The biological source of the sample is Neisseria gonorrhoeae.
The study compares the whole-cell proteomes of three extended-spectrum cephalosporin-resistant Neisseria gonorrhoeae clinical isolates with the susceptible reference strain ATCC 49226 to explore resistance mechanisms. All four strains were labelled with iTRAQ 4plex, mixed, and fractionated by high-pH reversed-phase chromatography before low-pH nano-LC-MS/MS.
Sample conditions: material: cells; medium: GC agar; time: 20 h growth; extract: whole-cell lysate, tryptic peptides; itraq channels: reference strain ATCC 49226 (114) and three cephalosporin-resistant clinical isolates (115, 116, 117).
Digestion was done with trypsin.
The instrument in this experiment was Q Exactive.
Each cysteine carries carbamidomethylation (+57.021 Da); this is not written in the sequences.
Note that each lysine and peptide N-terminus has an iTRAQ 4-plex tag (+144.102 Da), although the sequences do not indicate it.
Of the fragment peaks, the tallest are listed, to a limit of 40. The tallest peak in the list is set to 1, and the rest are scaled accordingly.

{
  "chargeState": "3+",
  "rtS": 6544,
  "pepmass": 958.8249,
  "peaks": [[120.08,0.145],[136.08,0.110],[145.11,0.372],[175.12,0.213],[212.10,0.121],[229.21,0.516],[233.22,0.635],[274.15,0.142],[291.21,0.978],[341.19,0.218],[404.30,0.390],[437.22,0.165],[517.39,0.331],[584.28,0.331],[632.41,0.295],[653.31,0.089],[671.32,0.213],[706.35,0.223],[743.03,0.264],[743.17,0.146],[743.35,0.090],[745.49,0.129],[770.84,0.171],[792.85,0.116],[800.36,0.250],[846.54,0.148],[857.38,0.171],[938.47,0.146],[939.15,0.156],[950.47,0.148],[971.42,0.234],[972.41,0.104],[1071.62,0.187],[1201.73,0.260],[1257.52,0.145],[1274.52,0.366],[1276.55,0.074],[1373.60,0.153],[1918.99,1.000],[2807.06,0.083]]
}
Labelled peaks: 291.21 y1 | 404.30 y2 | 517.39 y3 | 632.41 y4 | 745.49 y5 | 846.54 y6 | 1201.73 y9 | 274.15 b1 | 437.22 b2 | 584.28 b3 | 671.32 b4 | 800.36 b5 | 857.38 b6 | 971.42 b7 | 1274.52 b10 | 1373.60 b11 | 1071.62 y8-NH3 | 653.31 b4-H2O | 1257.52 b10-NH3 | 120.08 Imm-F | 136.08 Imm-Y | 145.11 whole tag
Assignment: EYFSEGNSTDVQTALQNTIDLLK - firm
Formula: C120[13C]6H200N30[15N]2O44
Monoisotopic mass: 2873.4538 Da
Precursor error: -0.3 ppm
Bonds covered: 16 of 22
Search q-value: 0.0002